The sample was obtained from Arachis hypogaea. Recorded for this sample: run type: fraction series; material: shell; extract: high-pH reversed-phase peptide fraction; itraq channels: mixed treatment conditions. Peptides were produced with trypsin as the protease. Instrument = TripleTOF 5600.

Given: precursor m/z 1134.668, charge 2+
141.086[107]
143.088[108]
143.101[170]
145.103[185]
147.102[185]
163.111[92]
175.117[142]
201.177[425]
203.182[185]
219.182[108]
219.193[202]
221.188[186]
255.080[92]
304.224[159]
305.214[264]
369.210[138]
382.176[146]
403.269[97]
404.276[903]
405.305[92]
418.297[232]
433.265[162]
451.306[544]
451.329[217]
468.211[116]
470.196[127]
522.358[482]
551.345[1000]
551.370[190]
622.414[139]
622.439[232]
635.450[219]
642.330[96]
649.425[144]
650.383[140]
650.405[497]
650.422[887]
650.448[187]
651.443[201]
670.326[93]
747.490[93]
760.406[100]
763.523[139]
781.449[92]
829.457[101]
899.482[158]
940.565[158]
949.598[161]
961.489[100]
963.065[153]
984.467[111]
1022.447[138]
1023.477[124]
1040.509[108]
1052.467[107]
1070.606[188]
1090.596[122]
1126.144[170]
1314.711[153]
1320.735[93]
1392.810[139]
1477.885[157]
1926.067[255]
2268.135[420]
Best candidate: (itraq8)-VFVPEENSLWQLAK(itraq8)
Confidence: 90%
Modifications: an iTRAQ 8-plex tag on the N-terminus and an iTRAQ 8-plex tag on K14 | Elemental formula: C92[13C]14H166N24[15N]2O28 | Intensity explained: 30% | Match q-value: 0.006 | From protein: Lipoxygenase (LOX7_G2, A0A0D4CI32)
Annotation: 551.345 [b(2)+]; 404.276 [b(1)+]; 650.422 [b(3)+]; 522.358 [y(2)+]; 305.214 [intact tag]; 635.450 [y(3)+]; 1126.144 [prec-NH3++]; 622.414 [a(3)+]